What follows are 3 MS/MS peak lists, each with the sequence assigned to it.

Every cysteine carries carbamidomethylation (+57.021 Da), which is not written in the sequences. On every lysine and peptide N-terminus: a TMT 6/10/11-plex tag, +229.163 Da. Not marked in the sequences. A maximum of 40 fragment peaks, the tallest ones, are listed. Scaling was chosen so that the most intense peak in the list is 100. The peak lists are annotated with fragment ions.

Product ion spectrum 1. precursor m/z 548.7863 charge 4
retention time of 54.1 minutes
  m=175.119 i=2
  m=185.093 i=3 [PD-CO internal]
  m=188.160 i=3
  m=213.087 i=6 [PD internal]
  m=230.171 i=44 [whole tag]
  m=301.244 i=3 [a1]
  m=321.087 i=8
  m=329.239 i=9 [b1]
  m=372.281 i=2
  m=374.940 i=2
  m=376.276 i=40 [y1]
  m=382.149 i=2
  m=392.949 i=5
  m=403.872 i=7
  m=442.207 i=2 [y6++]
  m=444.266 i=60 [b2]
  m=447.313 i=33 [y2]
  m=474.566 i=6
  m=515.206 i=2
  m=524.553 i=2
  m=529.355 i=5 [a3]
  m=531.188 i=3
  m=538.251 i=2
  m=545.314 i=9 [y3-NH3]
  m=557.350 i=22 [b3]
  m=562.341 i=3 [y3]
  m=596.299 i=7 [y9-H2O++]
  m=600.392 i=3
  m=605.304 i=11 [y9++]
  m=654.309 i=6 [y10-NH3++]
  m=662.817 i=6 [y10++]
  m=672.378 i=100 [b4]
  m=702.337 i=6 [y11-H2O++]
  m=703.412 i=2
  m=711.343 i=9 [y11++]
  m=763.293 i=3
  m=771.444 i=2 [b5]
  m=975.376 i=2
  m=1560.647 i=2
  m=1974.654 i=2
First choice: VDIDVPDVNIEGPDAK + a calcium ion in place of two protons (+37.947 Da) (site open)
Confidence in the match: fairly high, 90%
Observed mass: 2191.116 Da

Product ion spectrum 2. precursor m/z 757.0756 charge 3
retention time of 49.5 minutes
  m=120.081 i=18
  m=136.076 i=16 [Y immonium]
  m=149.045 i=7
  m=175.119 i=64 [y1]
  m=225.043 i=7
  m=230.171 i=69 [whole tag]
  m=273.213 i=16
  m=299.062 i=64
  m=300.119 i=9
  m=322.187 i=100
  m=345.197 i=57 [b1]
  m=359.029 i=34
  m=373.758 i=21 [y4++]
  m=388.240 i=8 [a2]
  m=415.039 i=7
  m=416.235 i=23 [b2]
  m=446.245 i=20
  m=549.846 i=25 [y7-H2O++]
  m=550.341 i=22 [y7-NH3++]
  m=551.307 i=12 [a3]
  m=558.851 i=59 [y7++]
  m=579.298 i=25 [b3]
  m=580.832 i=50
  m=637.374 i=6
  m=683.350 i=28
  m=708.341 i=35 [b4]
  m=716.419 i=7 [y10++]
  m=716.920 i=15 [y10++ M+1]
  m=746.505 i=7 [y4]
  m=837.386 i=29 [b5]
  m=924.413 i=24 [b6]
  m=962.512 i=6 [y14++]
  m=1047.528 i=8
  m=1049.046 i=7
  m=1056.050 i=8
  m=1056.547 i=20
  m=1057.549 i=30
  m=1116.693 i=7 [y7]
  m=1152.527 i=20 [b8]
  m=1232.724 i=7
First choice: N(+0.98)AYEESLDQLETLKR with an M+1 precursor
Confidence in the match: fairly high, 90%
Modifications: deamidation on N1
Formula: C93[13C]8H164N22[15N]2O34
Observed mass: 2268.205 Da (M+1 peak)

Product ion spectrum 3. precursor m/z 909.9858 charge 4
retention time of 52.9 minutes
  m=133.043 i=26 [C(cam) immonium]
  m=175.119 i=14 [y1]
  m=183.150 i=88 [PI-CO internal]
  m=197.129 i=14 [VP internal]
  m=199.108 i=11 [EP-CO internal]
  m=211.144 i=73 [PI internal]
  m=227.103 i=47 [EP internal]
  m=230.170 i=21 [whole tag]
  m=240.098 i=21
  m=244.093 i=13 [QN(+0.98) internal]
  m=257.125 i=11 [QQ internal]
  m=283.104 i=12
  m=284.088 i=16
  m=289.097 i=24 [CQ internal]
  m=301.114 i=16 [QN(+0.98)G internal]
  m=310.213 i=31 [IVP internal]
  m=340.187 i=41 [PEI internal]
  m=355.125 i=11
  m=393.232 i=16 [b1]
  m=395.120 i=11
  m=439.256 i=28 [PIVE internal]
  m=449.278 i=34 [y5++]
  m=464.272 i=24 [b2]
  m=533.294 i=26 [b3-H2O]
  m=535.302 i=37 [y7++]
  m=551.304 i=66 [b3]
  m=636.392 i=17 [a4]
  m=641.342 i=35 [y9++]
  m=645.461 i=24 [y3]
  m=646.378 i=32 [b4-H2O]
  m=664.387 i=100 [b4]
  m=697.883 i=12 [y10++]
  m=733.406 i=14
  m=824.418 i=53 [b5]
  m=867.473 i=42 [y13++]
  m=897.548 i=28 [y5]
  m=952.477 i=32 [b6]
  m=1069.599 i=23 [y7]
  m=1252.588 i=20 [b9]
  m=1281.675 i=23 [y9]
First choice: YASICQQN(+0.98)GIVPIVEPEILPDGDHDLKR with an M+1 precursor
Confidence in the match: fairly high, 85%
Modifications: deamidation on N8
Formula: C155[13C]8H261N39[15N]2O50S
Observed mass: 3635.914 Da (M+1 peak)

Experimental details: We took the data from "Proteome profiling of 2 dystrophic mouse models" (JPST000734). The sample material stems from Mus musculus. Sample details: strain: C57BL/6 background; material: tibialis anterior muscle; health: mixed: healthy and Duchenne muscular dystrophy models; time: 80 weeks of age; multiplexed genotypes: wild type, mdx, mdx52 (3 mice each); fraction: IEF fraction 05. Enzyme used for proteolysis: trypsin. Note that the data were acquired on Q Exactive with HCD fragmentation.